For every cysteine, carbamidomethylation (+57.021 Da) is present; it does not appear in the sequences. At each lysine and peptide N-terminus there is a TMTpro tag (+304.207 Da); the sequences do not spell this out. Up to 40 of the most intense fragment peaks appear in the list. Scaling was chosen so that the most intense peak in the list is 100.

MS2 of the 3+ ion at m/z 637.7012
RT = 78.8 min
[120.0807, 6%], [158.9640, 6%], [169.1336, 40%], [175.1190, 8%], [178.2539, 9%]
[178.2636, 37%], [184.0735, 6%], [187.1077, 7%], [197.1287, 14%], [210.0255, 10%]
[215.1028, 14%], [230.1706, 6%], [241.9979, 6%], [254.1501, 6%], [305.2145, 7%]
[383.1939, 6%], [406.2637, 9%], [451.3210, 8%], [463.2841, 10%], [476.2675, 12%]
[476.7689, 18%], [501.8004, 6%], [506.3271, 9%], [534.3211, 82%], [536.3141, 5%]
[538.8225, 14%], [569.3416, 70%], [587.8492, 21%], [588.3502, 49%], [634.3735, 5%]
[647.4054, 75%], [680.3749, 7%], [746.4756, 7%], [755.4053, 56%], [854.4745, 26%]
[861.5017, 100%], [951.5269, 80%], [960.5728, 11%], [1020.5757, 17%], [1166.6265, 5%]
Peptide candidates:
1) TGAIVDVPVGEE(-h2o)LLGR [leaning]
2) TGAIVDVPVGE(-h2o)ELLGR [doubtful]
Positional isomers that this scan does not fully resolve.
Source protein: ATP synthase F(1) complex subunit alpha, mitochondrial (Atp5f1a, Q03265)
Location: 134-149
Observed mass: 1910.082 Da
Peak annotations, taking the likeliest candidate:
175.12: y1
569.34: y5
755.41: y7
854.47: y8
951.53: y9
476.27: y9²⁺
406.26: b1
463.28: b2
534.32: b3
647.41: b4
746.48: b5
861.50: b6
960.57: b7
680.37: y6-H2O
506.33: a3
169.13: int VP-CO
187.11: int VD-CO
197.13: int VP
215.10: int VD
254.15: int PVG
383.19: int PVGE
305.21: tag ion

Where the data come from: Sample organism: Mus musculus. The sample: material: heart. The proteins underwent trypsin digestion. Measured on Orbitrap Fusion Lumos (HCD).